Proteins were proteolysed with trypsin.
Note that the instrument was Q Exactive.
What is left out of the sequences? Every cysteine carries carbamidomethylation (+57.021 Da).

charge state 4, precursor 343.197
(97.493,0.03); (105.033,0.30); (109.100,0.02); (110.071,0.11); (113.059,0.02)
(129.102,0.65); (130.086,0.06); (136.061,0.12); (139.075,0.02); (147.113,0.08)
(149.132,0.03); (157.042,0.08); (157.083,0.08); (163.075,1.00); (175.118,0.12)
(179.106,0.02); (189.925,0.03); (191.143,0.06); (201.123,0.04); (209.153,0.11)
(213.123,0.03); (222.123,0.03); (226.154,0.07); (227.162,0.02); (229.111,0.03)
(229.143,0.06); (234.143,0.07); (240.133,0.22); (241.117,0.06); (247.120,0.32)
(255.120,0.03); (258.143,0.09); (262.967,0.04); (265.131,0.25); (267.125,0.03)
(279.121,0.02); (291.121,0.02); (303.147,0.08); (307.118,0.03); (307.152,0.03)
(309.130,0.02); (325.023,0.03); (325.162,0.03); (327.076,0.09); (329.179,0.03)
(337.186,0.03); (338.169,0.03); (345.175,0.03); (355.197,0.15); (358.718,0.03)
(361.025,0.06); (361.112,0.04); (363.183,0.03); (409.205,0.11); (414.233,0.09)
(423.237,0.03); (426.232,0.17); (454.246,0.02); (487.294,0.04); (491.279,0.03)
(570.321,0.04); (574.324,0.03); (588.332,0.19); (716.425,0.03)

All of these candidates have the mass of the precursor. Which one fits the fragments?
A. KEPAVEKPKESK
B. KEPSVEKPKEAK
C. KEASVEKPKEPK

KEPAVEKPKESK (A).

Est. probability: 99%
Fragment matches:
| m/z | ion |
|---|---|
| 147.113 | y1 +K |
| 234.143 | y2 +S |
| 363.183 | y3 +E |
| 491.279 | y4 +K |
| 588.332 | y5 +P |
| 716.425 | y6 +K |
| 358.718 | y6++ |
| 423.237 | y7++ +E |
| 258.143 | b2 +KE |
| 355.197 | b3 +P |
| 426.232 | b4 +A |
| 129.102 | y1-H2O |
| 130.086 | y1-NH3 |
| 345.175 | y3-H2O |
| 570.321 | y5-H2O |
| 414.233 | y7-H2O++ |
| 240.133 | b2-H2O |
| 241.117 | b2-NH3 |
| 337.186 | b3-H2O |
| 338.169 | b3-NH3 |
| 409.205 | b4-NH3 |